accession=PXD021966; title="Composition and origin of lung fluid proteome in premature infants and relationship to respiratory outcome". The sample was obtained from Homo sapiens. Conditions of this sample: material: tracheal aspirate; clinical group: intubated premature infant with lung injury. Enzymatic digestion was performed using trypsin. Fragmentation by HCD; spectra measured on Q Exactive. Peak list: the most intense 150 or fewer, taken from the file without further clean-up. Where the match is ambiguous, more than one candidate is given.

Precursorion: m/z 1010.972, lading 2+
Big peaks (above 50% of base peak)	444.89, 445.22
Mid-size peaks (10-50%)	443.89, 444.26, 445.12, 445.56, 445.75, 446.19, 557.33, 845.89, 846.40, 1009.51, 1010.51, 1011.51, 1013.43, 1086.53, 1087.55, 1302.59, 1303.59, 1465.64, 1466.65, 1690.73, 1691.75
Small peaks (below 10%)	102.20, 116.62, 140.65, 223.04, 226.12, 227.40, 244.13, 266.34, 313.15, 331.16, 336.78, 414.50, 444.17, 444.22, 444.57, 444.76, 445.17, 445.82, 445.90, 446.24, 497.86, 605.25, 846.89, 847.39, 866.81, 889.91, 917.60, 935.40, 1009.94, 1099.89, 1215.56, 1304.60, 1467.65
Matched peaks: 557.33 -> y5, 1086.53 -> y10, 1215.56 -> y11 +E, 1302.59 -> y12 +S, 845.89 -> y15++ +PQY, 244.13 -> b3 +TAA, 331.16 -> b4 +S, 935.40 -> b9, 226.12 -> b3-H2O, 313.15 -> b4-H2O, 605.25 -> internal PQYSE, 846.40 -> y15++ isotope, 1303.59 -> y12 isotope, 1304.60 -> y12 2nd isotope
Top candidate: TAASPQYSEPESSEPLEAK
Match probability: 0.90
Alternative assignments: -
Mods: none | Formula: C86H133N21O35 | Intensity explained: 24% | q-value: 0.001 | Protein match: Radial spoke head protein 4 homolog A (RSPH4A, Q5TD94) | Residues: 28-46 | Stretches of unproven order: T1-A3, P5-Y7, P10-E14, P15-K19